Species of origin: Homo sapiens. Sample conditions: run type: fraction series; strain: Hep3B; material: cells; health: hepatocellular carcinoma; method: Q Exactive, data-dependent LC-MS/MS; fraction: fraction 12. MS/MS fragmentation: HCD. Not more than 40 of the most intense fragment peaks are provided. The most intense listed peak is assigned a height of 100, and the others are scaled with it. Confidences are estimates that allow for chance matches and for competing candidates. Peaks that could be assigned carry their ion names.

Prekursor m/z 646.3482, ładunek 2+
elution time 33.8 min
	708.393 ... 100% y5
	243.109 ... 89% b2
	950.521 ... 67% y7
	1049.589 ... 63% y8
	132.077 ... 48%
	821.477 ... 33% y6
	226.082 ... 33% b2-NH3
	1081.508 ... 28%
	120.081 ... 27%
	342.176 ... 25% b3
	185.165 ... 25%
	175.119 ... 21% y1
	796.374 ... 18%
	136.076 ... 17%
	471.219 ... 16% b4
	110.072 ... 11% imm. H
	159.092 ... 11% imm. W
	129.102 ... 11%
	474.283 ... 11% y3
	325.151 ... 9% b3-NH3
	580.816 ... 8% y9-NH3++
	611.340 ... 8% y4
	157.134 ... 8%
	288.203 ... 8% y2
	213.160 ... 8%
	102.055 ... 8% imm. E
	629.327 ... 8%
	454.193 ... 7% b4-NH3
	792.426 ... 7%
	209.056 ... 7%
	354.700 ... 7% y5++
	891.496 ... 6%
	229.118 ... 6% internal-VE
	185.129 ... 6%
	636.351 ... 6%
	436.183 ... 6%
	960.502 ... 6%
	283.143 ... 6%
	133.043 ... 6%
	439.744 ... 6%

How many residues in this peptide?
The peptide is 10 residues long.

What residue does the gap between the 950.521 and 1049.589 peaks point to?
Delta = 99.068; match: valine (V) (residue mass 99.068).

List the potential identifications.
1. NQVELPHWLR - 0.99

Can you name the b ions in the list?
b2, b3 and b4.

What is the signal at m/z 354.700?
m/z: 354.700 | Ion: y5++ | Description: the last 5 residues (PHWLR), charge 2+

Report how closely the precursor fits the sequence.
m/z (calc) = 646.3489; error = -1.1 ppm.

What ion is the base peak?
The annotation at m/z 708.393 is y5, which stands for the last 5 residues (PHWLR), charge 1+.